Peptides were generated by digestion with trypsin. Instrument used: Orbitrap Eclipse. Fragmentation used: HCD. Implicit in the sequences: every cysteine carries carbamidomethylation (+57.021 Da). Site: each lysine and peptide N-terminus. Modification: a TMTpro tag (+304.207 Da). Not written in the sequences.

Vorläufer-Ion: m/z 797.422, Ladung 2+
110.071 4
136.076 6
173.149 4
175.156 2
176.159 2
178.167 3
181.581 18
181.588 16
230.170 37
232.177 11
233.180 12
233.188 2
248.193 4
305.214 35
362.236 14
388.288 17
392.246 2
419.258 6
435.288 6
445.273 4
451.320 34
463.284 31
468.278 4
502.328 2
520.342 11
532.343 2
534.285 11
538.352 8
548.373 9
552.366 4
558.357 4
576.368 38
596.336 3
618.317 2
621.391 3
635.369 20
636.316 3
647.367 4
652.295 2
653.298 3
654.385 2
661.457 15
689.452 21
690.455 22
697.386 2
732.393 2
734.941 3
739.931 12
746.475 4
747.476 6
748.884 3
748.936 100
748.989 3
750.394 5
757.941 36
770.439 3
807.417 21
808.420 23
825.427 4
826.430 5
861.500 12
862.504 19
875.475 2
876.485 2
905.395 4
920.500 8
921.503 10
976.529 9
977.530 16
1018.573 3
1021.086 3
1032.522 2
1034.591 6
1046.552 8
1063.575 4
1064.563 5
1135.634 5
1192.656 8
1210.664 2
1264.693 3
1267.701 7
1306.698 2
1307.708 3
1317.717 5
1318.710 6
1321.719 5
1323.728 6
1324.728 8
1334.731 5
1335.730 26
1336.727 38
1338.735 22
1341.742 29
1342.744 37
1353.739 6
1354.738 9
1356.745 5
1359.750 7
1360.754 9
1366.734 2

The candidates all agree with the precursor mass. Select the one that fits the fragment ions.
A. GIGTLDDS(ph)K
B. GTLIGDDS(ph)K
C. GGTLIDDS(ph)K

B, peptide GTLIGDDS(ph)K. The number of matched b and y ions is 7 for A, 10 for B and 7 for C.

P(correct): 99%
Interpreted peaks:
451.320  y1
618.317  y2
905.395  y5
362.236  b1
463.284  b2
576.368  b3
689.452  b4
746.475  b5
861.500  b6
976.529  b7
520.342  y2-H3PO4
635.369  y3-H3PO4
750.394  y4-H3PO4
807.417  y5-H3PO4
920.500  y6-H3PO4
445.273  b2-H2O
558.357  b3-H2O
435.288  a2
548.373  a3
661.457  a4
305.214  tag ion